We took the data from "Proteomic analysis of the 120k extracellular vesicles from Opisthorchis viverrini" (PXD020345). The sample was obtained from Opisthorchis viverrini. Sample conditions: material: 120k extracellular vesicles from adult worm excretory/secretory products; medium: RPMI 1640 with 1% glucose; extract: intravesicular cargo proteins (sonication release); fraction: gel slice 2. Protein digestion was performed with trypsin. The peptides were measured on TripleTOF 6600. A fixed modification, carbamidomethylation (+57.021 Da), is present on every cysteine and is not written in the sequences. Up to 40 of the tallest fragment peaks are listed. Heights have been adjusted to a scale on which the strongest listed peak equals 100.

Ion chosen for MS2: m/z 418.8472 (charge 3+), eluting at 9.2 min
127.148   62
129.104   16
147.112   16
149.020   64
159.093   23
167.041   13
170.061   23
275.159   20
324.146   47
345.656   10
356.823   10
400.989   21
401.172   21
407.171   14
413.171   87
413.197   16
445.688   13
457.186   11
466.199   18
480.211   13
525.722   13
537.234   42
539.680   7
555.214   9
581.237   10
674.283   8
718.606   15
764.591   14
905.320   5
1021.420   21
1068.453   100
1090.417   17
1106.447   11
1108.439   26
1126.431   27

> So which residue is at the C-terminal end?
Residue: lysine (K).

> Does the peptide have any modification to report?
No modification to report.

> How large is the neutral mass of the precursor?
1253.520 Da, which is the difference m/z − 1.00728 multiplied by 3.

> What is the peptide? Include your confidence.
WHEQHGDMSK
Match confidence: high, 99%

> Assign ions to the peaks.
- y1, 147.112
- y4, 480.211
- y5, 537.234
- y6, 674.283
- y8 2+, 466.199
- y9, 1068.453
- y9 3+, 356.823
- b2, 324.146
- b4, 581.237
- b7 2+, 445.688
- b8, 1021.420
- b9, 1108.439
- y1-H2O, 129.104
- y8-H2O 2+, 457.186
- y9-H2O 2+, 525.722
- b9-H2O, 1090.417
- p-NH3 3+, 413.171
- imm(W), 159.093